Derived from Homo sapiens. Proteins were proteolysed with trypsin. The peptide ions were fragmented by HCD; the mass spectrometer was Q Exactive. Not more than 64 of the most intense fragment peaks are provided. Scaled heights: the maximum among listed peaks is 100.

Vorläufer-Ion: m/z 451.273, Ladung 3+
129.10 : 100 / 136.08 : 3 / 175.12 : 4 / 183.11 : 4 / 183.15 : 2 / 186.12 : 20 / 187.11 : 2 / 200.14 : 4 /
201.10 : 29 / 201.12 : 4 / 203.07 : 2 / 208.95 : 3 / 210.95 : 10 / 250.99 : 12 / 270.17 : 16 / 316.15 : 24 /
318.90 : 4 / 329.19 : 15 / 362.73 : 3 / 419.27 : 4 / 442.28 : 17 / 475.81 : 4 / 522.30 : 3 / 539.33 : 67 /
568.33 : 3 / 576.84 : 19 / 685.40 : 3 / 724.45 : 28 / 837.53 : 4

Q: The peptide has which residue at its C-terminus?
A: Arginine, written R.

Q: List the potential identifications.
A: AKSDLLGKPLGPR (prob. 99%)

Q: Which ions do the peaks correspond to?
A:
175.12,y1
329.19,y3
442.28,y4
539.33,y5
270.17,y5²⁺
724.45,y7
362.73,y7²⁺
837.53,y8
419.27,y8²⁺
475.81,y9²⁺
576.84,y11²⁺
200.14,b2
522.30,y5-NH3
568.33,y11-NH3²⁺
183.11,b2-NH3
186.12,int(GK)
203.07,int(SD)
316.15,int(SDL)

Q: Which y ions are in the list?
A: y1, y3, y4, y5, y7, y8, y9 and y11.